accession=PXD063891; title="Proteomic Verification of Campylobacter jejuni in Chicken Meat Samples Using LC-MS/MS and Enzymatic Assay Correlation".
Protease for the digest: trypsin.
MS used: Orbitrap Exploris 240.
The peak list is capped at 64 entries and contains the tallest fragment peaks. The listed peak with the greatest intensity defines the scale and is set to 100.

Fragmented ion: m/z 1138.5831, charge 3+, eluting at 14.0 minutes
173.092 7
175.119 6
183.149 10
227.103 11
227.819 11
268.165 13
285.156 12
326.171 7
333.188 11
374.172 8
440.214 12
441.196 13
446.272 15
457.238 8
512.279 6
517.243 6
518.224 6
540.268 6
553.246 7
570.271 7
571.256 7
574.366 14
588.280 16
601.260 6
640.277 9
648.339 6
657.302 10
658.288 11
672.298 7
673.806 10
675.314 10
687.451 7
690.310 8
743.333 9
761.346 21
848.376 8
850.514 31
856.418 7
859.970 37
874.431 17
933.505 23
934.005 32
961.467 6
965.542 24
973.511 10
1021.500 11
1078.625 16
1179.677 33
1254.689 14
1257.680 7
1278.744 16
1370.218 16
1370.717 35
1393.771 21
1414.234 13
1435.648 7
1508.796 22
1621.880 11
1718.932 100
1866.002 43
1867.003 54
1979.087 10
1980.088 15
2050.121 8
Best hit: ATIGNMSPEFGSTAAIFPIDDVTIDYLKLTGR
How sure: 0.99
Bonds covered: 21 of 31
Neutral mass: 3412.727 Da
Residues the ladder does not order: A1-T2, I3-N5, P8-A14, T30-G31
Fragment assignments:
* 173.092 = b2
* 175.119 = y1
* 227.103 = int. PE
* 268.165 = b3-H2O
* 285.156 = int. IGN
* 326.171 = int. PID
* 333.188 = y3
* 374.172 = int. PEF
* 440.214 = b5-NH3
* 441.196 = int. PIDD
* 446.272 = y4
* 457.238 = b5
* 518.224 = int. PEFGS
* 540.268 = int. PIDDV
* 570.271 = b6-H2O
* 571.256 = b6-NH3
* 574.366 = y5
* 588.280 = b6
* 657.302 = b7-H2O
* 658.288 = b7-NH3
* 675.314 = b7
* 687.451 = y6
* 850.514 = y7
* 859.970 = y15 2+
* 933.505 = y16 2+
* 934.005 = y16 2+ 13C
* 965.542 = y8
* 1078.625 = y9
* 1179.677 = y10
* 1278.744 = y11
* 1370.218 = y25 2+
* 1370.717 = y25 2+ 13C
* 1393.771 = y12
* 1435.648 = b15
* 1508.796 = y13
* 1621.880 = y14
* 1718.932 = y15
* 1866.002 = y16
* 1867.003 = y16 13C
* 1979.087 = y17
* 1980.088 = y17 13C
* 2050.121 = y18